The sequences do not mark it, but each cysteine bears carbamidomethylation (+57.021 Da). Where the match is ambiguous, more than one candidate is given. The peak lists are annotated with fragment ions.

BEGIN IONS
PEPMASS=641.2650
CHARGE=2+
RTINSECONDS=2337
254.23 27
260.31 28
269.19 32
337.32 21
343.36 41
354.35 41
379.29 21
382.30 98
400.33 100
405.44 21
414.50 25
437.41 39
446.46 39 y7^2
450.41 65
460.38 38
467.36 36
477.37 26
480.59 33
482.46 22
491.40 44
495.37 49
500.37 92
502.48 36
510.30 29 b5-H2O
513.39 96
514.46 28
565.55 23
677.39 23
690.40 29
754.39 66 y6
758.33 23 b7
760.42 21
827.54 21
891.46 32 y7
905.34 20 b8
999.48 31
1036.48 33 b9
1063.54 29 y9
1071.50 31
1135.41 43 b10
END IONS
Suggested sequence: SMGDHTEM(+15.99)MVK, probability 90%; alternatively SMGDHTEMM(+15.99)VK, probability 10%
Localization is not certain.
Elemental formula: C50H84N14O19S3
Calculated monoisotopic mass: 1280.5199 Da
Precursor mass error: -3.5 ppm
Explained intensity: 20%
Bonds covered: 7 of 10
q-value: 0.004
Protein: Acetyl-CoA acetyltransferase (B9G79_08785, A0A1Z3N869)
Residues: 178-188
Measured neutral mass: 1280.515 Da
Residues the ladder does not order: S1-M2, G3-D4, T6-E7

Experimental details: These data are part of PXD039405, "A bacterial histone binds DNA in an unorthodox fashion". Conditions of this sample: organism: Bdellovibrio bacteriovorus; material: cells; extract: sucrose gradient top fraction (soluble cytosolic proteins); method: LTQ Orbitrap Velos, CID, 120 min stepped gradient. The digest was prepared with trypsin. Fragmentation was done with CID. The fragment scans are low resolution (about ±0.5 m/z).